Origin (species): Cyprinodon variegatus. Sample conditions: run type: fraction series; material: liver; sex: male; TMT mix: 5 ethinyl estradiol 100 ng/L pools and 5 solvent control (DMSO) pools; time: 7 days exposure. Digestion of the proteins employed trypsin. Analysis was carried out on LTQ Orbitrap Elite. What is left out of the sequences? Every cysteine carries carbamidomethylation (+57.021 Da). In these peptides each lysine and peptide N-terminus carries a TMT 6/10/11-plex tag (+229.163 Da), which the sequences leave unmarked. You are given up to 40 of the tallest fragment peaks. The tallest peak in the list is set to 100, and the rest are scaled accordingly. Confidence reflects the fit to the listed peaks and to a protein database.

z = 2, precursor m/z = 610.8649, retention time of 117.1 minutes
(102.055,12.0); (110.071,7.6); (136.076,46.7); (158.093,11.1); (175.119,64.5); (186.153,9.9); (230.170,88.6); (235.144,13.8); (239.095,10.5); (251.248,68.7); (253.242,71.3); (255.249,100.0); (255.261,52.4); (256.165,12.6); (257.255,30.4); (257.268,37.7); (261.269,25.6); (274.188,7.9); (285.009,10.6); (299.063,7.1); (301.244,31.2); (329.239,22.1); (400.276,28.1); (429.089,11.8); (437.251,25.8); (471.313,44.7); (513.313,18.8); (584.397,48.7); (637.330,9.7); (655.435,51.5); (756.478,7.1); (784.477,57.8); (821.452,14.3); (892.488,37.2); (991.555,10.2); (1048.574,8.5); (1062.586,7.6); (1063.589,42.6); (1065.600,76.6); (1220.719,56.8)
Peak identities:
| m/z | ion |
|---|---|
| 175.12 | y1 +R |
| 274.19 | y2 +V |
| 437.25 | y3 +Y |
| 637.33 | y5 +AE |
| 821.45 | y7 +AL |
| 892.49 | y8 +A |
| 329.24 | b1 +V |
| 400.28 | b2 +A |
| 471.31 | b3 +A |
| 584.40 | b4 +L |
| 655.44 | b5 +A |
| 784.48 | b6 +E |
| 158.09 | y1-NH3 |
| 301.24 | a1 |
| 756.48 | a6 |
| 1220.72 | precursor |
| 256.17 | int. AAL |
| 102.06 | imm. E |
| 136.08 | imm. Y |
| 230.17 | intact tag |
First choice: VAALAEYVR
Chance of being right: 99%
PTMs: only the fixed ones | Calculated monoisotopic mass: 1219.7128 Da | Bonds covered: 8 of 8 | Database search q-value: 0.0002 | Observed mass: 1219.715 Da